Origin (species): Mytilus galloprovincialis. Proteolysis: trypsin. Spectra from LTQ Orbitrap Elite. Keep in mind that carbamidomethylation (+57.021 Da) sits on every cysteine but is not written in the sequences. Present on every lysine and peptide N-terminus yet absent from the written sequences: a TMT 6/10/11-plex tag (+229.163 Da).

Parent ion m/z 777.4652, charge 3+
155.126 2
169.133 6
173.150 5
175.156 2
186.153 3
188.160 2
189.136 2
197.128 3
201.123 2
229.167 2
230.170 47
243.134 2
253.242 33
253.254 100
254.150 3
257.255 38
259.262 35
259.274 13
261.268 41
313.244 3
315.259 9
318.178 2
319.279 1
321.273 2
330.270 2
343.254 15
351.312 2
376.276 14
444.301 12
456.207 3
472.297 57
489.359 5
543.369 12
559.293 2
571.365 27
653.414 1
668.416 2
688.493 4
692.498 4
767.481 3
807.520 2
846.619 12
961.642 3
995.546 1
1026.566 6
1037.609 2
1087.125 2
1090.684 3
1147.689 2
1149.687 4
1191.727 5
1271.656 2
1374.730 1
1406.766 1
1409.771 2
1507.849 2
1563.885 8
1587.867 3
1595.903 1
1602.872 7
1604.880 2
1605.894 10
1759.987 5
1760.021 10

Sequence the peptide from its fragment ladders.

Precursor (3+) at m/z 777.4652: neutral mass 2329.374 Da.

The y series goes from the C-terminus, and its starting value is water plus a proton (19.018):
y1 376.276: +357.258 = K(+229.16)
y2 489.359: +113.083 = L/I
y3 846.619: +357.260 = K(+229.16)
y4 961.642: +115.023 = D
y5 1090.684: +129.042 = E
y6 1191.727: +101.043 = T
y ion 1563.885: +372.158 = a mass that would fit W + W
y ion 1760.021: +196.136 = a gap, perhaps P + V
Interval from the last y ion to the full peptide (MH+): 570.36 = a stretch of undetermined residues

b ladder as read from the N-terminus, with a proton (1.007) as the base:
b1 343.254: +342.247 = L/I with the terminal +229.16
b2 472.297: +129.043 = E
b3 571.365: +99.068 = V
b4 668.416: +97.051 = P
b5 767.481: +99.065 = V
b ion 1026.566: +259.085 = a gap, perhaps C(+57.02) + V, or M + Q

Joining the ladders at b 1026.566 and y 1191.727: 113.10 = L/I

Sequence with mass gaps: LEVPV(259.085 Da)LTEDKLK. L = Leu or Ile.

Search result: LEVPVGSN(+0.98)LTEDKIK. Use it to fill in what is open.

259.085 = GSN(+0.98) (calculated 259.080)
Total: 2329.371 Da calculated, 2329.374 Da from the precursor.

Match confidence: 0.95
Peak assignments: y1 (376.276); y2 (489.359); y3 (846.619); y4 (961.642); y5 (1090.684); y6 (1191.727); y10 (1563.885); y12 (1760.021); b1 (343.254); b2 (472.297); b3 (571.365); b4 (668.416); b5 (767.481); b8 (1026.566); a1 (315.259); a2 (444.301); a3 (543.369); internal PVG (254.150); internal PVGSN(+0.98) (456.207); whole tag (230.170)